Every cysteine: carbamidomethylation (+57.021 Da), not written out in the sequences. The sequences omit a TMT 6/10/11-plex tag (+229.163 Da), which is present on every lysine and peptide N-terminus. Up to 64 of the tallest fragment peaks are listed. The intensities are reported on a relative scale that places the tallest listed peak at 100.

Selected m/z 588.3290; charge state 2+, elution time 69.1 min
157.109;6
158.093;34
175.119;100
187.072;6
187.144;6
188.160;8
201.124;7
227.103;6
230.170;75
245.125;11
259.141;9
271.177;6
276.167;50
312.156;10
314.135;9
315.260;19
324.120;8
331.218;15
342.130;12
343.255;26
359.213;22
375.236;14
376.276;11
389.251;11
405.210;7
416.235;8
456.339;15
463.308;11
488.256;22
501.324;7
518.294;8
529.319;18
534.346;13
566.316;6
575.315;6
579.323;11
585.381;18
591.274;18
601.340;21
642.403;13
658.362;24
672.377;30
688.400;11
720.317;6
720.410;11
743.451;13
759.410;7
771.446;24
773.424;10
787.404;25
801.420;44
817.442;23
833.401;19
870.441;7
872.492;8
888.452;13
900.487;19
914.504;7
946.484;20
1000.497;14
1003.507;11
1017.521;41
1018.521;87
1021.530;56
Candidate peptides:
* EELAELSR [probable]
Modified residues: only the fixed ones
Theoretical neutral mass: 1174.6397 Da
Matched intensity: 38%
Bond coverage: 7 of 7
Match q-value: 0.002
Measured neutral mass: 1174.643 Da
Order not shown by the fragments: none
Assigned peaks:
175.12  y1
230.17  intact tag
801.42  b5
158.09  y1-NH3
672.38  b4
817.44  y7
359.21  b1
488.26  b2
601.34  b3
331.22  a1
375.24  y3
245.13  y2-NH3
688.40  y6
579.32  precursor-H2O²⁺
773.42  a5
914.50  b6
575.32  y5
157.11  y1-H2O
Apparently also in the isolation window: LLEGEETR (2+, m/z 588.33): y2 276.17, y3 405.21, b2 456.34, b3 585.38, y5 591.27, b4 642.40, y6 720.32, b5 771.45, y7 833.40, b6 900.49

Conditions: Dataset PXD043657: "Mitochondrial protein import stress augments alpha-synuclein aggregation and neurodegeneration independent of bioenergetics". Source organism: Mus musculus. The protein sample was treated with trypsin for digestion. Instrument: Orbitrap Fusion Lumos.